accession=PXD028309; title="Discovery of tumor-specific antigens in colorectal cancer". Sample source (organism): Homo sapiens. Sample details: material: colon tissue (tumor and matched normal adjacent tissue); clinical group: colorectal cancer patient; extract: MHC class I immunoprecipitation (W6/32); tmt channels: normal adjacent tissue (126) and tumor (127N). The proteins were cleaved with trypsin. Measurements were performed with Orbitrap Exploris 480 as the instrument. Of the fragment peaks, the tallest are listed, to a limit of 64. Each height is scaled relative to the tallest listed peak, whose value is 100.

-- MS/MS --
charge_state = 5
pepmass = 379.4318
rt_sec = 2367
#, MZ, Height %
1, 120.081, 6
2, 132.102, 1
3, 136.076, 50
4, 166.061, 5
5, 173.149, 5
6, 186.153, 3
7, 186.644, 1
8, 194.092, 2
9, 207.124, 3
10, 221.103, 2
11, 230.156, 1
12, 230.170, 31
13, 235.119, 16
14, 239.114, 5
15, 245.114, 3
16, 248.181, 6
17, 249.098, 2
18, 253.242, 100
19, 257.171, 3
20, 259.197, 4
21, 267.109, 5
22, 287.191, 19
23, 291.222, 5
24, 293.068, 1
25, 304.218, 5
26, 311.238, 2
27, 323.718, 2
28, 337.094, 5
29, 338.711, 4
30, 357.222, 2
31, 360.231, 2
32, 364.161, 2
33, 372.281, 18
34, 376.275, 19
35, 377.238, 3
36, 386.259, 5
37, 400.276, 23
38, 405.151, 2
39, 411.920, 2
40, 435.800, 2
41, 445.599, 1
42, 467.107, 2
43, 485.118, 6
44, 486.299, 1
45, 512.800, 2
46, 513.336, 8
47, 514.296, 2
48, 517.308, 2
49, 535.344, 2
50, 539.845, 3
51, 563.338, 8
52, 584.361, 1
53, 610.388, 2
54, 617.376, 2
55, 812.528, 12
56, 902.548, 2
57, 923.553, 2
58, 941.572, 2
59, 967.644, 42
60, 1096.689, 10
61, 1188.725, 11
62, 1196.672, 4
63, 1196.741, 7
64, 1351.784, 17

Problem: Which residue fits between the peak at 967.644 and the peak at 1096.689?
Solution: A gap of 129.045 fits glutamate (E), residue mass 129.043.

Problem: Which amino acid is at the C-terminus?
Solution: Lysine, symbol K.

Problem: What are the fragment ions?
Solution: y1 +K(tmt) (376.275), y2 +H (513.336), y2++ (257.171), y3++ +K(tmt) (435.800), y4 +P (967.644), y5 +E (1096.689), y6++ +H (617.376), y6+++ (411.920), b1 +(tmt)-G (287.191), b2 +I (400.276), b3 +Y (563.338), y5-H2O++ (539.845), a1 (259.197), a2 (372.281), a3 (535.344), internal PH-CO (207.124), internal PH (235.119), internal HE-CO (239.114), internal HE-H2O (249.098), internal HE (267.109), internal PHE (364.161), internal EPK(tmt) (584.361), Imm-Y (136.076), cleaved tag (230.170)

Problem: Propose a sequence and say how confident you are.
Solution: (tmt)-GIYPHEPK(tmt)HK(tmt)
P(correct): 0.99